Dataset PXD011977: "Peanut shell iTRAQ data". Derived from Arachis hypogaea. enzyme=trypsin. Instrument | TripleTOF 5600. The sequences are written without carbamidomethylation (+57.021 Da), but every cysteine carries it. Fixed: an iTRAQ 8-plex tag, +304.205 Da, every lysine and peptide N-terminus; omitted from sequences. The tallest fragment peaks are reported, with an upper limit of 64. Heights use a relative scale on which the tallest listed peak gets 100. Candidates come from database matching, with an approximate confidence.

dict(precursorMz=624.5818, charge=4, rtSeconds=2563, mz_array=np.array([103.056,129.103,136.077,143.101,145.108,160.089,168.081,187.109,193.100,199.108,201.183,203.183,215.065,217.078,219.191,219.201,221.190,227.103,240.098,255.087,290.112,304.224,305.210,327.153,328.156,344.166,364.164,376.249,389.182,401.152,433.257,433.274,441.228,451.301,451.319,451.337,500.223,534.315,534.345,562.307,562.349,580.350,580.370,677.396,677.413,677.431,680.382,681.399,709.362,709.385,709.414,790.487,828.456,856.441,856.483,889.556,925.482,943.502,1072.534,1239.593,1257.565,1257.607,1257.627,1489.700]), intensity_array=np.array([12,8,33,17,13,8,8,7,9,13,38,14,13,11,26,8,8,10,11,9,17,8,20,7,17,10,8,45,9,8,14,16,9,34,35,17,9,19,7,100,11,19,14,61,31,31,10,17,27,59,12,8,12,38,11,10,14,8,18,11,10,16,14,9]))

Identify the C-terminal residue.
It is lysine (K).

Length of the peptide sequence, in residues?
Number of residues: 17.

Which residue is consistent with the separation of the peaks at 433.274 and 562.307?
A residue mass of 129.043, that of glutamate (E), matches the observed gap of 129.033.

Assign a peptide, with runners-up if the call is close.
AGEFFSEQGYSVVLPEK
Probability correct: 0.99

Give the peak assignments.
ion	m/z
y(1)+	451.319
y(2)+	580.370
y(3)+	677.413
y(4)+	790.487
y(5)+	889.556
b(1)+	376.249
b(2)+	433.274
b(3)+	562.307
b(4)+	709.385
b(5)+	856.441
b(6)+	943.502
b(7)+	1072.534
b(9)+	1257.607
y(2)-H2O+	562.349
b(6)-H2O+	925.482
b(9)-H2O+	1239.593
b(11)-H2O+	1489.700
a(3)+	534.315
a(5)+	828.456
internal SV	187.109
internal PE-CO	199.108
internal PE	227.103
Y immonium	136.077
intact tag	305.210

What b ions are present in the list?
b1, b2, b3, b4, b5, b6, b7 and b9.

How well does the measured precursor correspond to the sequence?
The expected m/z is 624.5874, making the error -9.0 ppm.